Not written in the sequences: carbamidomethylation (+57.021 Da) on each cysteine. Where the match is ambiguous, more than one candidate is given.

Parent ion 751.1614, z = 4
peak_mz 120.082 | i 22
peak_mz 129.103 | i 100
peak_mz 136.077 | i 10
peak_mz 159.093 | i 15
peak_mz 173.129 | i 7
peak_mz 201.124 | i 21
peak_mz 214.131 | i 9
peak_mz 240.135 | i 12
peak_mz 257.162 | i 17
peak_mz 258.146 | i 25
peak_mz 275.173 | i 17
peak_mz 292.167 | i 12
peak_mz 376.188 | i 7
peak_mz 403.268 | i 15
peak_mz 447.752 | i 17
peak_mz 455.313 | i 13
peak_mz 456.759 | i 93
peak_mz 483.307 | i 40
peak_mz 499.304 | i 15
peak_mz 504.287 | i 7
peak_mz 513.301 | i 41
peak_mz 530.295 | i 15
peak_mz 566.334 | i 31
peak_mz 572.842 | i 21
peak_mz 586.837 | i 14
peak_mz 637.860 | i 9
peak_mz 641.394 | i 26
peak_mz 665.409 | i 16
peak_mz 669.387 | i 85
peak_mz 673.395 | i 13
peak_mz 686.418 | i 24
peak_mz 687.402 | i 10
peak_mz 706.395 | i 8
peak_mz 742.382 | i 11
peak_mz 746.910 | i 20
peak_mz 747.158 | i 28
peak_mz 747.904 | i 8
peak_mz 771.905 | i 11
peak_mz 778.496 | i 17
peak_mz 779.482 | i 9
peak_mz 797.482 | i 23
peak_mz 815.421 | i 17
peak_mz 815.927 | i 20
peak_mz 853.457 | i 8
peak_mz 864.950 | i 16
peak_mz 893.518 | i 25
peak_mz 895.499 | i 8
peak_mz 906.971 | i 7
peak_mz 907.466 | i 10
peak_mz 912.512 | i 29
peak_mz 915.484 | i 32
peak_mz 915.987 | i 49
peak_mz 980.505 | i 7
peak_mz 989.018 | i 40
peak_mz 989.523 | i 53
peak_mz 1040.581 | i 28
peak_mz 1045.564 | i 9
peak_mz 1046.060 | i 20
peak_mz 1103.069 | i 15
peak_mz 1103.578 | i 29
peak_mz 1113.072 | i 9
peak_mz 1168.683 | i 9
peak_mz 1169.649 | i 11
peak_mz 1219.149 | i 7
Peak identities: 129.103 y1-H2O, 456.759 b8++, 669.387 b6, 989.523 y16++ isotope, 915.987 y15++ isotope, 513.301 b9++, 483.307 b5, 989.018 y16++, 915.484 y15++, 566.334 y4, 912.512 b8, 1103.578 b19-H2O++, 1040.581 y8, 747.158 p-NH3++++ isotope, 641.394 a6, 893.518 y7, 258.146 y2-NH3, 797.482 b7, 120.082 Imm-F, 201.124 internal-TV, 746.910 p-NH3++++, 815.927 y13++ isotope, 1046.060 b18-H2O++, 275.173 y2, 447.752 b8-H2O++, 815.421 y13++, 257.162 y2-H2O, 778.496 y6, 864.950 y14++, 665.409 y5, 1103.069 y18++, 403.268 y3, 159.093 Imm-W, 586.837 b10++, 455.313 a5, 292.167 internal-YK, 771.905 y12++, 136.077 Imm-Y, 907.466 y15-NH3++ isotope, 1045.564 y17++, 1168.683 y9, 214.131 b2, 706.395 y11++, 173.129 internal-TV-CO, 504.287 internal-KDIF, 906.971 y15-NH3++, 980.505 y16-NH3++, 376.188 internal-DIF
Peptide candidates:
1. GRVGLWKDIFTVSMNEKFDLVYKQK [99%]
Modifications: none; Elemental formula: C139H217N35O37S; Calculated monoisotopic mass: 3000.5895 Da; Bond coverage: 19 of 24; Protein: Sulfotransferase 4A1 (SULT4A1, Q9BR01); Residues: 248-272; Measured neutral mass: 3000.616 Da; Order not fixed by the main ion series: G1-R2, V3-L5, N15-E16, Q24-K25

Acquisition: Organism(s): Homo sapiens. Proteolytic enzyme: trypsin. Precursors were fragmented using HCD.